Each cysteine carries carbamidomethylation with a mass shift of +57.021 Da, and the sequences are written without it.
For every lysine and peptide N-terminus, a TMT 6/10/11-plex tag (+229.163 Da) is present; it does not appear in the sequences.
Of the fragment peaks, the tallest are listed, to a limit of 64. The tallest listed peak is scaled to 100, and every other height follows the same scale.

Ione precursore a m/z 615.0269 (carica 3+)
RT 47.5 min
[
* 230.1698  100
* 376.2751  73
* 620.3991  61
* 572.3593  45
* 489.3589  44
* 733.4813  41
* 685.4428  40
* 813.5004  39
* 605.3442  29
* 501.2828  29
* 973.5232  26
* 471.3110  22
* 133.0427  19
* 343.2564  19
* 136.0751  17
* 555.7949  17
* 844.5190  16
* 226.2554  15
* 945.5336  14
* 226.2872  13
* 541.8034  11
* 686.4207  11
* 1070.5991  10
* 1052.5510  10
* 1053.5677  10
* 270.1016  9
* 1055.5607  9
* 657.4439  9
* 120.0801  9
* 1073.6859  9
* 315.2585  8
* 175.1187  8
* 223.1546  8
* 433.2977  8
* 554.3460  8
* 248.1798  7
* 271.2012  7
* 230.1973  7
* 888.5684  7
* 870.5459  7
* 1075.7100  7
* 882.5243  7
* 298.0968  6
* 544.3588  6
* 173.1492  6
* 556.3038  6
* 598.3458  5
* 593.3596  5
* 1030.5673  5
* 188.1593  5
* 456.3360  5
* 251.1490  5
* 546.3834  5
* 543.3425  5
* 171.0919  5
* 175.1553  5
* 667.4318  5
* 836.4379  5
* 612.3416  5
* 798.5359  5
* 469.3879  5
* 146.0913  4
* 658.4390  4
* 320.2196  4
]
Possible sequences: {"IQTIQCHLMLK": 0.99}
PTMs: only the fixed ones
Formula: C76[13C]8H145N19[15N]2O20S2
Mass error: -2.0 ppm
Cleavages seen: 10 of 10
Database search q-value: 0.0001
Measured neutral mass: 1842.059 Da
Order not shown by the fragments: none
Fragment assignments:
y1 +K 376.2751
y2 +L 489.3589
y3 +M 620.3991
y4 +L 733.4813
y5 +H 870.5459
y6 +C 1030.5673
b1 +I 343.2564
b2 +Q 471.3110
b3 +T 572.3593
b4 +I 685.4428
b5 +Q 813.5004
b6 +C 973.5232
b7^2 +H 555.7949
b8^2 +L 612.3416
b3-18 554.3460
b4-18 667.4318
a1 315.2585
a3 544.3588
a4 657.4439
a6 945.5336
int. HL-28 223.1546
int. HL 251.1490
int. CH-28 270.1016
int. CH 298.0968
immonium C(cam) 133.0427
tag ion 230.1698

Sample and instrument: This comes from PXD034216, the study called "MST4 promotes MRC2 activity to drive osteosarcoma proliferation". This sample is of Homo sapiens origin. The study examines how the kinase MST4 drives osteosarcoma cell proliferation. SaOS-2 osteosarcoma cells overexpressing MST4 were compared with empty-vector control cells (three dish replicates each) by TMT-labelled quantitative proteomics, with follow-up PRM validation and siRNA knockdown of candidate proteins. The sample: strain: SaOS-2; material: osteosarcoma cells; tmt mix: MST4 overexpression and empty vector control, three replicates each. Digest: trypsin. These are HCD spectra acquired on Orbitrap Fusion.